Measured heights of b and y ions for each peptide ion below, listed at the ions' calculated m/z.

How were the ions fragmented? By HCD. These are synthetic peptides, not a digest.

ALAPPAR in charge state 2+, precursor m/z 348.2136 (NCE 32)
175.119 ... 35 (y1)
185.128 ... 63 (b2)
220.634 ... 46 (y4^2)
343.209 ... 74 (y3)
440.262 ... 100 (y4)
511.299 ... 93 (y5)
624.383 ... 3 (y6)

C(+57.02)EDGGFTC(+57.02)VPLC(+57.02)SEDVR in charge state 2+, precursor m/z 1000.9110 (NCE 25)
175.119 ... 5 (y1)
274.187 ... 10 (y2)
290.081 ... 5 (b2)
389.214 ... 2 (y3)
405.107 ... 6 (b3)
462.129 ... 2 (b4)
518.257 ... 1 (y4)
519.150 ... 3 (b5)
605.289 ... 6 (y5)
666.219 ... 6 (b6)
765.320 ... 7 (y6)
767.266 ... 5 (b7)
878.404 ... 2 (y7)
927.297 ... 5 (b8)
975.456 ... 100 (y8)
1026.366 ... 16 (b9)
1074.525 ... 12 (y9)
1234.555 ... 14 (y10)
1335.603 ... 18 (y11)
1482.672 ... 3 (y12)
1539.693 ... 2 (y13)
1596.714 ... 2 (y14)
1711.741 ... 4 (y15)

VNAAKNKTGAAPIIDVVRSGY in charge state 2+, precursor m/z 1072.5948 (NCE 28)
285.156 ... 60 (b3)
356.193 ... 60 (b4)
581.304 ... 40 (y5)
598.331 ... 40 (b6)
680.373 ... 60 (y6)
726.426 ... 40 (b7)
827.473 ... 20 (b8)
895.002 ... 40 (y17^2)
930.521 ... 20 (y18^2)
955.532 ... 20 (b10)
966.039 ... 40 (y19^2)
1026.569 ... 60 (b11)
1118.620 ... 100 (y10)
1189.658 ... 40 (y11)
1317.716 ... 80 (y13)
1418.764 ... 80 (y14)
1546.859 ... 40 (y15)
1660.902 ... 40 (y16)

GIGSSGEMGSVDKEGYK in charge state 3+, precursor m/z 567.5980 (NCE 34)
147.113 ... 97 (y1)
171.113 ... 76 (b2)
228.134 ... 15 (b3)
310.176 ... 17 (y2)
367.198 ... 29 (y3)
491.746 ... 13 (y9^2)
496.240 ... 24 (y4)
557.266 ... 29 (y10^2)
624.335 ... 39 (y5)
650.298 ... 29 (y12^2)
693.814 ... 38 (y13^2)
739.362 ... 35 (y6)
765.841 ... 100 (y15^2)
838.430 ... 25 (y7)
925.463 ... 31 (y8)
982.484 ... 90 (y9)
1113.525 ... 60 (y10)
1299.589 ... 7 (y12)

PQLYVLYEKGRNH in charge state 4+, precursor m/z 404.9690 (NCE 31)
156.077 ... 76 (y1)
226.119 ... 81 (b2)
270.120 ... 3 (y2)
301.819 ... 5 (y7^3)
306.172 ... 22 (y5^2)
339.203 ... 100 (b3)
339.514 ... 5 (y8^3)
370.694 ... 24 (y6^2)
426.221 ... 3 (y3)
452.225 ... 94 (y7^2)
483.242 ... 44 (y4)
502.266 ... 65 (b4)
508.767 ... 57 (y8^2)
558.301 ... 8 (y9^2)
601.334 ... 20 (b5)
611.337 ... 41 (y5)
696.375 ... 2 (y11^2)
714.419 ... 2 (b6)
740.380 ... 32 (y6)
903.443 ... 7 (y7)

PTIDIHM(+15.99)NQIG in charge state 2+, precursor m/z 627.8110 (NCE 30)
189.123 ... 10 (y2)
199.108 ... 28 (b2)
312.192 ... 3 (b3)
412.702 ... 3 (b7^2)
427.219 ... 18 (b4)
469.724 ... 19 (b8^2)
533.753 ... 100 (b9^2)
540.303 ... 6 (b5)
590.295 ... 11 (b10^2)
677.362 ... 10 (b6)
715.319 ... 8 (y6)
824.397 ... 4 (b7)
828.403 ... 5 (y7)
938.440 ... 8 (b8)
943.430 ... 10 (y8)
1056.514 ... 10 (y9)
1066.499 ... 13 (b9)
1157.562 ... 10 (y10)

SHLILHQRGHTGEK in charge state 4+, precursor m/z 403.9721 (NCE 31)
147.113 ... 57 (y1)
167.092 ... 12 (y3^2)
225.098 ... 100 (b2)
276.155 ... 5 (y2)
333.177 ... 21 (y3)
338.182 ... 50 (b3)
350.513 ... 19 (y9^3)
388.207 ... 13 (y10^3)
392.707 ... 5 (y7^2)
393.888 ... 9 (b10^3)
415.238 ... 5 (b7^2)
425.902 ... 8 (y11^3)
434.225 ... 23 (y4)
446.578 ... 4 (b12^3)
451.266 ... 26 (b4)
456.736 ... 31 (y8^2)
463.597 ... 11 (y12^3)
489.592 ... 10 (b13^3)
509.283 ... 12 (y13^3)
525.265 ... 50 (y9^2)
564.350 ... 6 (b5)
571.283 ... 3 (y5)
581.807 ... 56 (y10^2)
590.328 ... 6 (b10^2)
628.305 ... 4 (y6)
638.349 ... 22 (y11^2)
669.363 ... 4 (b12^2)
694.891 ... 4 (y12^2)
784.406 ... 5 (y7)
912.465 ... 5 (y8)

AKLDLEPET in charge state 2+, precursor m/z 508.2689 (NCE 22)
120.066 ... 44 (y1)
200.139 ... 13 (b2)
249.108 ... 5 (y2)
313.223 ... 3 (b3)
346.161 ... 88 (y3)
384.219 ... 9 (b7^2)
428.250 ... 7 (b4)
448.740 ... 10 (b8^2)
475.203 ... 13 (y4)
541.334 ... 21 (b5)
588.288 ... 1 (y5)
670.377 ... 100 (b6)
767.430 ... 5 (b7)
816.399 ... 6 (y7)
896.472 ... 74 (b8)

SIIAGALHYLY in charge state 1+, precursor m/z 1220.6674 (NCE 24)
513.303 ... 4 (b6)
595.287 ... 33 (y4)
626.387 ... 5 (b7)
708.372 ... 10 (y5)
763.446 ... 48 (b8)
779.409 ... 3 (y6)
836.430 ... 9 (y7)
907.467 ... 9 (y8)
926.509 ... 89 (b9)
1020.551 ... 6 (y9)
1039.594 ... 100 (b10)

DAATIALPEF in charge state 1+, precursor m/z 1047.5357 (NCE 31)
187.071 ... 10 (b2)
258.108 ... 20 (b3)
295.129 ... 8 (y2)
359.156 ... 37 (b4)
392.182 ... 100 (y3)
472.240 ... 39 (b5)
505.266 ... 20 (y4)
543.277 ... 80 (b6)
656.361 ... 10 (b7)

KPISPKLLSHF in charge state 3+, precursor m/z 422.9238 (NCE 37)
166.086 ... 58 (y1)
226.155 ... 63 (b2)
303.145 ... 100 (y2)
339.239 ... 24 (b3)
372.724 ... 5 (y6^2)
390.177 ... 68 (y3)
421.250 ... 22 (y7^2)
426.271 ... 66 (b4)
464.766 ... 15 (y8^2)
503.261 ... 47 (y4)
523.324 ... 14 (b5)
569.835 ... 7 (y10^2)
616.345 ... 51 (y5)
651.419 ... 7 (b6)
744.440 ... 19 (y6)
841.493 ... 36 (y7)
928.525 ... 36 (y8)
1041.609 ... 5 (y9)

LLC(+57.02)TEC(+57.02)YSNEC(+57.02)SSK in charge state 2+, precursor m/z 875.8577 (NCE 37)
147.113 ... 15 (y1)
227.175 ... 61 (b2)
234.145 ... 33 (y2)
321.177 ... 49 (y3)
387.206 ... 25 (b3)
481.208 ... 100 (y4)
567.713 ... 2 (y9^2)
610.250 ... 44 (y5)
724.293 ... 46 (y6)
811.325 ... 95 (y7)
974.388 ... 51 (y8)
1134.419 ... 44 (y9)
1263.462 ... 24 (y10)
1364.509 ... 19 (y11)
1524.540 ... 8 (y12)

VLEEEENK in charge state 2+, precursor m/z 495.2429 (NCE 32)
147.113 ... 9 (y1)
213.160 ... 35 (b2)
261.156 ... 18 (y2)
342.202 ... 2 (b3)
390.198 ... 7 (y3)
445.709 ... 2 (y7^2)
519.241 ... 11 (y4)
648.284 ... 24 (y5)
777.326 ... 100 (y6)
843.373 ... 2 (b7)
890.410 ... 37 (y7)